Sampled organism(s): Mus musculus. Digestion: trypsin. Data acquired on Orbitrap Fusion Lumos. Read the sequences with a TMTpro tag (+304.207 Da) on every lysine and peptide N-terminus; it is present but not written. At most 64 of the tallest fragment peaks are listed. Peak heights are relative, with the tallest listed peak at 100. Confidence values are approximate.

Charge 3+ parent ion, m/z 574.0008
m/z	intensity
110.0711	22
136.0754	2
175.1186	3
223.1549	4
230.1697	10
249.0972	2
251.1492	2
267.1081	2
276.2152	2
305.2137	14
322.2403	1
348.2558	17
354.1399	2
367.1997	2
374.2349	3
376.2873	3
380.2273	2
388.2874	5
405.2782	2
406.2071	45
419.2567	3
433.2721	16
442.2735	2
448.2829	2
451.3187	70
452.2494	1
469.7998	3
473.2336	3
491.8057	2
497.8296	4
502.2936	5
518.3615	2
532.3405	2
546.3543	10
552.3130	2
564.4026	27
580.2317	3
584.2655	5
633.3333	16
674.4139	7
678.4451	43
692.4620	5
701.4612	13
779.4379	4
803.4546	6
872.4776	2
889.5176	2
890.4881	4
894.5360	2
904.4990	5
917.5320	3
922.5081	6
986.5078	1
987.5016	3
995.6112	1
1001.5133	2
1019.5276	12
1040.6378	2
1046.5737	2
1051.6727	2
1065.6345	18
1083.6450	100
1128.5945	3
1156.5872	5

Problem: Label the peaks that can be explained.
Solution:
- imm H, 110.07
- tag ion, 305.21
- internal-SEH, 354.14
- a1, 405.28
- b1, 433.27
- y1, 451.32
- a2, 518.36
- b2, 546.35
- y2, 564.40
- b3, 674.41
- y3, 701.46
- b4, 803.45
- b5-18, 872.48
- b5, 890.49
- y5, 917.53
- b6-18, 1001.51
- b6, 1019.53
- y6, 1046.57
- a7, 1128.59
- b7, 1156.59

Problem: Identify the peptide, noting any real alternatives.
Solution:
- QIQESEHIK - 99%

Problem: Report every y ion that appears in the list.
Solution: y1, y2, y3, y5 and y6.

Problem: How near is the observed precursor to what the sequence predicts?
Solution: That is an error of -0.4 ppm, since the calculated m/z is 574.0010.

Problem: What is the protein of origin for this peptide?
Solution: Myosin light chain kinase, smooth muscle (Mylk, Q6PDN3), residues 1299 to 1307.

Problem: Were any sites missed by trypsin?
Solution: Zero missed sites.